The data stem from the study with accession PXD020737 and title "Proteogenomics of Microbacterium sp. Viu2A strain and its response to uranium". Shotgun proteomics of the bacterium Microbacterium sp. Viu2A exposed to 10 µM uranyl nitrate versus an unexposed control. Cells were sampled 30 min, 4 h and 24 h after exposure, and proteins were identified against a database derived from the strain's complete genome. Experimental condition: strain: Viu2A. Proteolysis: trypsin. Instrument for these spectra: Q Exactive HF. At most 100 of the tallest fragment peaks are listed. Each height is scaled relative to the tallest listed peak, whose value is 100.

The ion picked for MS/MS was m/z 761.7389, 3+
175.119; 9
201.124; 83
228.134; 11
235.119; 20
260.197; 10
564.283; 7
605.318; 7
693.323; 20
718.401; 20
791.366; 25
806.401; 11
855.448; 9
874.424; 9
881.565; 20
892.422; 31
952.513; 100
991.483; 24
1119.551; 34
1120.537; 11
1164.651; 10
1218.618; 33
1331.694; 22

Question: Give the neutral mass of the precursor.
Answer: 2282.195 Da = 3 × (m/z − 1.00728).

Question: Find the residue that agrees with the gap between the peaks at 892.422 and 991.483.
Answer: The interval measures 99.061 and matches valine (V), residue mass 99.068.

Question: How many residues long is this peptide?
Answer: Peptide length = 20 residues.

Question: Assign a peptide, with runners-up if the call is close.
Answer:
1. RGEYLGDTVQVIPHITDEIK | very high

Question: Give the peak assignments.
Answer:
ion	m/z
internal-TV	201.12
internal-VQ	228.13
internal-PH	235.12
y2+	260.20
y5+	605.32
internal-PHITDE	693.32
y6+	718.40
b7+	791.37
y7+	855.45
b8+	892.42
y8+	952.51
b9+	991.48
b10+	1119.55
y10+	1164.65
b11+	1218.62
b12+	1331.69

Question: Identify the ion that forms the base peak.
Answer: The ion at m/z 952.513 is y8+, corresponding to the last 8 residues (PHITDEIK), charge 1+.